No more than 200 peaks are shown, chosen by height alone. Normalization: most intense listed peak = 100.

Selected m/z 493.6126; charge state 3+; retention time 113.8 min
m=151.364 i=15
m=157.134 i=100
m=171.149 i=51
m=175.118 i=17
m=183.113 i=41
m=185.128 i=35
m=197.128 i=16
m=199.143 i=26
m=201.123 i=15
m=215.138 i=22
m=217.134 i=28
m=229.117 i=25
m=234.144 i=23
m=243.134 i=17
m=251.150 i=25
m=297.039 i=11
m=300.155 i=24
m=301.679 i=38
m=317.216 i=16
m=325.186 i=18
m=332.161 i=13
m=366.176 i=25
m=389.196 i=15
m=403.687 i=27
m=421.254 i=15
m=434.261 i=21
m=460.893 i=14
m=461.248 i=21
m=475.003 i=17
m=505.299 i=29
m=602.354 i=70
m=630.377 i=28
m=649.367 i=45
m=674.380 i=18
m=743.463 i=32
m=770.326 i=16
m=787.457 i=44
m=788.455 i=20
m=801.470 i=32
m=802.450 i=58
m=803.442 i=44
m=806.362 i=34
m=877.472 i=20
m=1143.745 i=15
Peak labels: 234.14 = y(2) +SK | 434.26 = y(4) +SI | 505.30 = y(5) +A | 602.35 = y(6) +P | 301.68 = y(6)++ | 421.25 = b(3) +[Carbamidomethyl]-IIH | 649.37 = b(5) +ID | 325.19 = b(5)++ | 877.47 = b(7) +ID | 366.18 = int(HID)
Peptide candidates:
#1 [Carbamidomethyl]-IIHIDIDPASISK	0.40
#2 IIH[Carbamidomethyl]IDIDPASISK	0.30
#3 something unlisted	0.30
Too few site-determining ions to place the modification firmly.
Neutral mass: 1477.816 Da

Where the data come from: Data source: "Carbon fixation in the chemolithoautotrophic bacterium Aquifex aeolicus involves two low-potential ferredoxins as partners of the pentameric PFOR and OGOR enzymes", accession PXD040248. The sample originates from Aquifex aeolicus. The sample: strain: VF5; material: cells; medium: SME mineral medium with H2/CO2 and thiosulfate; time: late exponential phase; extract: soluble fraction. The sample was digested using trypsin. Instrument: Q Exactive, HCD.